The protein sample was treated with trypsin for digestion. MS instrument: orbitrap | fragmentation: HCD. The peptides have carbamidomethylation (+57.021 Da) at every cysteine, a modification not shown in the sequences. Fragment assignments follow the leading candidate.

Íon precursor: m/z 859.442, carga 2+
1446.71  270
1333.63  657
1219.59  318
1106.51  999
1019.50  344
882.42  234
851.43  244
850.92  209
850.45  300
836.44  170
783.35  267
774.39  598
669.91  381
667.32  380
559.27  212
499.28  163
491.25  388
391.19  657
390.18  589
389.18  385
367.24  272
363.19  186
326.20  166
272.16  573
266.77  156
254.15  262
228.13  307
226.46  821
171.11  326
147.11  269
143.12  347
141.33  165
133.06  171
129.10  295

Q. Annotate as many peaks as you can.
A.
147.11,y1 +K
363.19,y3 +TD
491.25,y4 +Q
783.35,y6 +EY
882.42,y7 +V
1106.51,y9 +SH
1219.59,y10 +I
1333.63,y11 +N
667.32,y11++
1446.71,y12 +I
774.39,y13++ +T
171.11,b2 +GI
272.16,b3 +T
499.28,b5 +IN
129.10,y1-H2O
254.15,b3-H2O
367.24,b4-H2O
143.12,a2
850.92,p-NH3++
228.13,int(IN)

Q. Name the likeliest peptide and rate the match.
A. GITINISHVEYQTDK
Reliability: firm, 99%
Alternatives: none

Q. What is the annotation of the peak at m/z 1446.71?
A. m/z 1446.71 is y12: the last 12 residues (INISHVEYQTDK), charge 1+.

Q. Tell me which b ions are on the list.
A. b2, b3 and b5.

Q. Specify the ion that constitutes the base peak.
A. You are looking at y9 at m/z 1106.51, which corresponds to the last 9 residues (SHVEYQTDK), charge 1+.